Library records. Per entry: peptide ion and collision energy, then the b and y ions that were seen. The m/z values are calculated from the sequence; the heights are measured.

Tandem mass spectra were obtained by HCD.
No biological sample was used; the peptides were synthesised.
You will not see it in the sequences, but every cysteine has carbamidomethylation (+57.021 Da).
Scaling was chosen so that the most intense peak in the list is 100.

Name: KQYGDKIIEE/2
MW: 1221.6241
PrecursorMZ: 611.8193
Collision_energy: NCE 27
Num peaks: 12
257.161 22 b2+
277.103 47 y2+
420.224 26 b3+
473.771 19 b8++
538.293 52 b9++
592.273 28 b5+
720.367 28 b6+
803.415 30 y7+
833.452 44 b7+
946.536 100 b8+
966.478 93 y8+
1094.536 51 y9+

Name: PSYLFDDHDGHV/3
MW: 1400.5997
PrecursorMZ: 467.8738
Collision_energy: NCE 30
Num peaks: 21
118.086 20 y1+
185.092 55 b2+
255.145 31 y2+
282.630 28 y5++
312.167 21 y3+
340.143 50 y6++
348.155 37 b3+
397.657 17 y7++
427.194 29 y4+
461.239 16 b4+
471.191 73 y8++
527.733 67 y9++
564.253 30 y5+
608.308 3 b5+
609.265 29 y10++
652.781 42 y11++
679.279 29 y6+
723.335 8 b6+
794.306 57 y7+
941.375 100 y8+
1054.459 41 y9+

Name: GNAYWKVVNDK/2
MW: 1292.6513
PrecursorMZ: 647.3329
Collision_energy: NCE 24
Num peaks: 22
147.113 36 y1+
172.072 54 b2+
243.109 100 b3+
262.140 30 y2+
376.183 51 y3+
406.172 33 b4+
444.751 9 y7++
475.251 42 y4+
526.282 58 y8++
561.801 82 y9++
574.320 58 y5+
592.251 34 b5+
618.822 19 y10++
702.414 74 y6+
720.346 6 b6+
819.415 28 b7+
888.494 94 y7+
918.483 23 b8+
1032.526 10 b9+
1051.557 37 y8+
1122.594 12 y9+
1147.553 22 b10+

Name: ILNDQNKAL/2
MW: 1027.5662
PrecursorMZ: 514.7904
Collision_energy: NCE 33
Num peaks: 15
132.102 18 y1+
203.139 14 y2+
227.175 58 b2+
331.234 19 y3+
341.218 6 b3+
445.277 18 y4+
456.245 4 b4+
458.248 4 y8++
573.336 13 y5+
584.304 2 b5+
688.362 24 y6+
698.347 6 b6+
802.405 100 y7+
897.479 11 b8+
915.489 41 y8+

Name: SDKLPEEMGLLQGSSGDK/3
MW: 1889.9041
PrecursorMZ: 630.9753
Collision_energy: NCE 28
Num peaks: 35
147.113 5 y1+
203.066 3 b2+
262.140 3 y2+
319.161 6 y3+
331.161 8 b3+
339.656 10 y7++
396.198 21 y8++
400.195 6 b7++
406.193 10 y4+
444.245 20 b4+
452.740 1 y9++
465.715 2 b8++
493.225 11 y5+
494.226 18 b9++
541.298 1 b5+
546.771 5 y11++
550.247 100 y6+
550.768 18 b10++
607.310 6 b11++
670.341 7 b6+
671.340 3 b12++
678.305 81 y7+
724.340 8 y14++
743.366 2 b14++
780.882 3 y15++
791.389 75 y8+
799.383 27 b7+
844.930 7 y16++
904.473 11 y9+
930.424 6 b8+
961.495 33 y10+
987.445 52 b9+
1092.535 5 y11+
1100.529 46 b10+
1213.613 7 b11+

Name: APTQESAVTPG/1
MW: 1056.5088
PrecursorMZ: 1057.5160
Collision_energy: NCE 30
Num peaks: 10
169.097 8 b2+
173.092 8 y2+
270.145 11 b3+
274.140 11 y3+
398.203 37 b4+
527.246 63 b5+
614.278 73 b6+
685.315 80 b7+
784.384 100 b8+
885.431 55 b9+

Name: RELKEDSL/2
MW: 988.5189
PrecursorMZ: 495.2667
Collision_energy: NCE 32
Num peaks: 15
132.102 24 y1+
219.134 50 y2+
286.151 13 b2+
328.690 26 b5++
334.161 5 y3+
386.203 100 b6++
399.235 62 b3+
429.719 72 b7++
463.203 3 y4+
527.330 57 b4+
591.298 7 y5+
656.373 53 b5+
704.383 4 y6+
771.400 73 b6+
858.432 12 b7+

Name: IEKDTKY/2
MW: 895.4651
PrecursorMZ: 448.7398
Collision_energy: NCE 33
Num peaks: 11
182.081 85 y1+
243.134 40 b2+
294.155 5 b5++
310.176 38 y2+
327.676 12 y5++
392.198 9 y6++
411.224 49 y3+
486.256 31 b4+
526.251 38 y4+
654.346 100 y5+
783.388 89 y6+

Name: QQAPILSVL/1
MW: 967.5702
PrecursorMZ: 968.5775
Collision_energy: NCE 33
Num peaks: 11
231.170 17 y2+
257.124 69 b2+
328.162 100 b3+
425.214 15 b4+
431.286 12 y4+
538.298 19 b5+
641.423 49 y6+
651.382 21 b6+
712.460 14 y7+
738.414 7 b7+
837.483 6 b8+

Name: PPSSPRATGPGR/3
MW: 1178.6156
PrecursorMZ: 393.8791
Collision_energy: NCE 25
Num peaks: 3
449.746 2 y9++
493.262 13 y10++
541.789 100 y11++